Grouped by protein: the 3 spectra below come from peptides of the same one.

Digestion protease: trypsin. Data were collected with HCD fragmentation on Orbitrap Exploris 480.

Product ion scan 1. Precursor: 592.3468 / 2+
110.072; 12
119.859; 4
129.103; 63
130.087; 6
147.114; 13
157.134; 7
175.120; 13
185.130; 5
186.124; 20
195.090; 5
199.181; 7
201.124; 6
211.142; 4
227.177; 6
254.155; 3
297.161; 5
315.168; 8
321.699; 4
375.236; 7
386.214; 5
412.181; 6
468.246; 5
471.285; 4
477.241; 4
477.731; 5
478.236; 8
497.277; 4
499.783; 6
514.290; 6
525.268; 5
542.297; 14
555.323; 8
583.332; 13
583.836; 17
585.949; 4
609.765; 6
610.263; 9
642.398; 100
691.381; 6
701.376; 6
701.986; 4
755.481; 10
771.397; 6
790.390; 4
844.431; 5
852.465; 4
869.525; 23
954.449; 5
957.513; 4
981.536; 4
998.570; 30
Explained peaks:
175.120 y1 +R
375.236 y3 +TV
642.398 y6 +PAV
321.699 y6(2+)
755.481 y7 +L
869.525 y8 +N
998.570 y9 +E
499.783 y9(2+)
186.124 b2 +GK
315.168 b3 +E
542.297 b5 +NL
981.536 y9-NH3
555.323 y10-NH3(2+)
297.161 b3-H2O
412.181 b4-NH3
525.268 b5-NH3
583.836 precursor-NH3(2+)
201.124 int(VT)
Ranked matches:
1. GKENLPAVTVR: 0.99

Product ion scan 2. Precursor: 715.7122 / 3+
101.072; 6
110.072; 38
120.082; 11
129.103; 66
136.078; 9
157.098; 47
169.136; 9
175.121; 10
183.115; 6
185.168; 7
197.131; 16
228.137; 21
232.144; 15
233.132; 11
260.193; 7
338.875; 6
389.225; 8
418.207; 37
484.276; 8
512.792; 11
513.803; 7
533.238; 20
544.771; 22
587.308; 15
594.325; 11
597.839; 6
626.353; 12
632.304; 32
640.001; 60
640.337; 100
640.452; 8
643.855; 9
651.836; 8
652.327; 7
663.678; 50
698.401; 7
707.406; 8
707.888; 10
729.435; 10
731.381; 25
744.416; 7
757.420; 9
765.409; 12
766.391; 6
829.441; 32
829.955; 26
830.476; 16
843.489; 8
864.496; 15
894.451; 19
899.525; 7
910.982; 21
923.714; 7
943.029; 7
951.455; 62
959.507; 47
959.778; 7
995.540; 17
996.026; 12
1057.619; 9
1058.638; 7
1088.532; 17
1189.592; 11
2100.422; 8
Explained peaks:
175.121 y1 +R
232.144 y2 +G
418.207 y4 +GE
533.238 y5 +D
632.304 y6 +V
731.381 y7 +V
894.451 y8 +Y
951.455 y9 +G
1088.532 y10 +H
544.771 y10(2+)
1189.592 y11 +T
651.836 y12(2+) +L
765.409 y14(2+) +QV
829.441 y15(2+) +K
910.982 y16(2+) +Y
959.507 y17(2+) +P
157.098 b2 +GV
228.137 b3 +A
744.416 b7
843.489 b8 +V
1057.619 b10 +LT
597.839 b11(2+) +H
626.353 b12(2+) +G
707.888 b13(2+) +Y
757.420 b14(2+) +V
129.103 a2
389.225 int(PYK)
729.435 int(PYKQVL)
101.072 Imm-Q
110.072 Imm-H
136.078 Imm-Y
Ranked matches:
1. GVAPYKQVLTHGYVVDGEGR: 0.99

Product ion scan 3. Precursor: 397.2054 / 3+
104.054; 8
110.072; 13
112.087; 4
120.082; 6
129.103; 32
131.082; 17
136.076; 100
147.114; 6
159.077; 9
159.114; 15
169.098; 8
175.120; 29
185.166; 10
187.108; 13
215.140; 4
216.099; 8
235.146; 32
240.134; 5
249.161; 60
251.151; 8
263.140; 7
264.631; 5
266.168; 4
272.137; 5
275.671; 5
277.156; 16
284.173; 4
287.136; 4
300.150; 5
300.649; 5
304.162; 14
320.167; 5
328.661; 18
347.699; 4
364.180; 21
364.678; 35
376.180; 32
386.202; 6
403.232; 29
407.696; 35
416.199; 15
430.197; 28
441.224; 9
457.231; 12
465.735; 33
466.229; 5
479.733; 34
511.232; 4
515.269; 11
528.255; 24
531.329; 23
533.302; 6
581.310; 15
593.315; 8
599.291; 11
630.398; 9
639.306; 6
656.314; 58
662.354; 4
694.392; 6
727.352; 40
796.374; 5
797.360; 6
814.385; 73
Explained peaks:
175.120 y1 +R
304.162 y2 +E
441.224 y3 +H
528.255 y4 +S
264.631 y4(2+)
599.291 y5 +A
300.150 y5(2+)
656.314 y6 +G
328.661 y6(2+)
727.352 y7 +A
364.180 y7(2+)
814.385 y8 +S
407.696 y8(2+)
457.231 y9(2+) +V
277.156 b2 +LY
662.354 b7
287.136 y2-NH3
511.232 y4-NH3
796.374 y8-H2O
797.360 y8-NH3
249.161 a2
131.082 int(SA-CO)
159.077 int(SA)
159.114 int(VS-CO)
169.098 int(VS-H2O)
187.108 int(VS)
216.099 int(SAG)
235.146 int(YV-CO)
263.140 int(YV)
110.072 Imm-H
112.087 Imm-R-NH3
136.076 Imm-Y
Ranked matches:
1. LYVSAGASHER: 0.99

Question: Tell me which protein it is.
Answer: Isoleucine--tRNA ligase (ileS, A0A4P6HQX8, Solidesulfovibrio carbinolicus).

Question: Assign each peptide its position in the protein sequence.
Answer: GKENLPAVTVR (115-125), GVAPYKQVLTHGYVVDGEGR (589-608), LYVSAGASHER (742-752).

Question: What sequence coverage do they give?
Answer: They account for 42 of the protein's 940 residues (4%).